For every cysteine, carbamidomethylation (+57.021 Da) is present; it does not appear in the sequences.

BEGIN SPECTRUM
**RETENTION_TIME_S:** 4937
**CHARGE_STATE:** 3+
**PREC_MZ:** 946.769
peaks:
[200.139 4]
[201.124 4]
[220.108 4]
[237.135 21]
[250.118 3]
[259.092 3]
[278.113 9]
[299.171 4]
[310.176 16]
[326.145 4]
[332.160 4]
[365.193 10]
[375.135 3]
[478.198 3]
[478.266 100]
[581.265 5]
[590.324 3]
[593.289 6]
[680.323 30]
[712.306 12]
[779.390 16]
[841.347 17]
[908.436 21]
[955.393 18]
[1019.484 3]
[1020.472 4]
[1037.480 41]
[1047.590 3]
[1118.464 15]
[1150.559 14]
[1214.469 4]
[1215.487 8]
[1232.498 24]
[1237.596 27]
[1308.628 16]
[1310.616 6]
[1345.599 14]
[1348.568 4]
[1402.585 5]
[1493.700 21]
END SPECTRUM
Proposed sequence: VHQSEMENYNIGQASIEEVSDPAYK (99%)
Elemental formula: C121H184N32O45S
Explained intensity: 94%
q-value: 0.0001
Protein match: Cell division protein FtsZ (ftsZ, P56097)
Location: 2-26
Species: Helicobacter pylori
Precursor neutral mass: 2837.285 Da
Order not shown by the fragments: V1-H2, S4-E5, P22-A23, Y24-K25
Peaks accounted for:
478.266	y4
1037.480	y9
680.323	y6
1237.596	y11
1232.498	b10
237.135	b2
908.436	y8
1493.700	y14
955.393	b8
841.347	b7
779.390	y7
310.176	y2
1308.628	y12
1118.464	b9
1150.559	y10
1345.599	b11
712.306	b6
365.193	b3
278.113	internal-NY
1215.487	b10-NH3
593.289	y5
1402.585	b12
581.265	b5
332.160	internal-PAY
299.171	internal-IGQ
201.124	internal-SI
1214.469	b10-H2O
478.198	b8++
375.135	internal-MEN
250.118	internal-NY-CO
259.092	internal-EE

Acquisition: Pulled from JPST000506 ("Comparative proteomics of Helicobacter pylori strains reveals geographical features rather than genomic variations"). Sample details: organism: Helicobacter pylori. The proteins were cleaved with trypsin.